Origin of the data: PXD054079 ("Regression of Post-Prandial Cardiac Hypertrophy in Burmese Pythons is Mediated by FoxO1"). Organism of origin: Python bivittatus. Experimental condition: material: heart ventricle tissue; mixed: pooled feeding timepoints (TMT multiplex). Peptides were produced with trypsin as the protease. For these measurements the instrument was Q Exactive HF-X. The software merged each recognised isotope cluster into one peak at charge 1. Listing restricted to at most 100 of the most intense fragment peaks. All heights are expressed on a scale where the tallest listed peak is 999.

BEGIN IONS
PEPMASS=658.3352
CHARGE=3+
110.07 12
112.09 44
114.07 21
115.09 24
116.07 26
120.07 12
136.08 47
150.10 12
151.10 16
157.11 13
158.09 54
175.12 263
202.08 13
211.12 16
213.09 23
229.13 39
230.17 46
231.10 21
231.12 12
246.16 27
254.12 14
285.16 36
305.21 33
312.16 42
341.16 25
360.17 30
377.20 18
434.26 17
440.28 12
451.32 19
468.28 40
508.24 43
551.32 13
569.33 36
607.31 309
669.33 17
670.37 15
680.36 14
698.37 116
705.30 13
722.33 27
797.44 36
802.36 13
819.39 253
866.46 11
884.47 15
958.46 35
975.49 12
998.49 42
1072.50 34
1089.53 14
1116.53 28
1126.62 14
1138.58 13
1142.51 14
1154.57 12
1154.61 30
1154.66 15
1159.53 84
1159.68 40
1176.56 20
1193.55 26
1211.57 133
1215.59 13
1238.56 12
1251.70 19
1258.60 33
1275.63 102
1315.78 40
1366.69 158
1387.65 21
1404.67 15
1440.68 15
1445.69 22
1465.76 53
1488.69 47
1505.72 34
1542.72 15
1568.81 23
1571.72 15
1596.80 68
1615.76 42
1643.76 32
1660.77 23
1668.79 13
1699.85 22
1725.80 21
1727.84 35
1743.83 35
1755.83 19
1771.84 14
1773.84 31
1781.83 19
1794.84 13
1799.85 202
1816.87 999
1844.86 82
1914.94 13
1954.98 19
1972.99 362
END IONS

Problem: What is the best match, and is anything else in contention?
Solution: (+304.21)-YTEVSNRPDVMMAR
How sure: 99%

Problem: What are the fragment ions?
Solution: [(112.09, "imm. R-17"), (136.08, "imm. Y"), (157.11, "y1-18"), (158.09, "y1-17"), (175.12, "y1"), (202.08, "int SN"), (213.09, "int PD"), (229.13, "y2-17"), (231.10, "int TE"), (231.12, "int VM"), (246.16, "y2"), (305.21, "tag ion"), (312.16, "int PDV"), (360.17, "y3-17"), (377.20, "y3"), (440.28, "a1"), (468.28, "b1"), (508.24, "y4"), (551.32, "b2-18"), (569.33, "b2"), (607.31, "y5"), (670.37, "a3"), (680.36, "b3-18"), (698.37, "b3"), (705.30, "y6-17"), (722.33, "y6"), (797.44, "b4"), (802.36, "y7-17"), (819.39, "y7"), (866.46, "b5-18"), (884.47, "b5"), (958.46, "y8-17"), (975.49, "y8"), (1072.50, "y9-17"), (1089.53, "y9"), (1126.62, "a7"), (1154.61, "b7"), (1159.53, "y10-17"), (1176.56, "y10"), (1258.60, "y11-17"), (1275.63, "y11"), (1366.69, "b9"), (1387.65, "y12-17"), (1404.67, "y12"), (1465.76, "b10"), (1488.69, "y13-17"), (1505.72, "y13"), (1568.81, "a11"), (1596.80, "b11"), (1699.85, "a12"), (1727.84, "b12"), (1972.99, "precursor")]

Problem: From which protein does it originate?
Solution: Nebulette isoform X1 (NEBL, A0A9F2NVJ8), residues 172 to 185.